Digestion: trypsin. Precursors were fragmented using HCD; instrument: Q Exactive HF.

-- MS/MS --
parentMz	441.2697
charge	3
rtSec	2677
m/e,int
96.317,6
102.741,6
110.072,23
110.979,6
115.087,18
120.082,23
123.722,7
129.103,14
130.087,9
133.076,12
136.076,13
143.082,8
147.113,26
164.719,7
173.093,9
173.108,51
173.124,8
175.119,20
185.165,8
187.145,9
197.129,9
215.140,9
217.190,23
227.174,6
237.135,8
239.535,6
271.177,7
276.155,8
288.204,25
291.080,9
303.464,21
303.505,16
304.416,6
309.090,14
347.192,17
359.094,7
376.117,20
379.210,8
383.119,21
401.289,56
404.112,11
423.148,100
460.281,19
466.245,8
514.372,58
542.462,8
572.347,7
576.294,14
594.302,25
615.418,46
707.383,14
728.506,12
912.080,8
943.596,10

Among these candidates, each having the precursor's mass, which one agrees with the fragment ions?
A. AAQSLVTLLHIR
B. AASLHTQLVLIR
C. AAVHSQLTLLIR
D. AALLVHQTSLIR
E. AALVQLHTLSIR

Candidate C. Matched b and y ions: 3 for A, 4 for B, 12 for C, 4 for D and 3 for E.

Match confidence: 99%
Peak annotations: y4 514.372 | y3 401.289 | y5 615.418 | b6 594.302 | y2 288.204 | imm(H) 110.072 | y1 175.119 | a2 115.087 | b7 707.383 | b6-H2O 576.294 | y6 728.506 | y8 943.596 | b5 466.245 | b4 379.210 | b2 143.082 | y2-NH3 271.177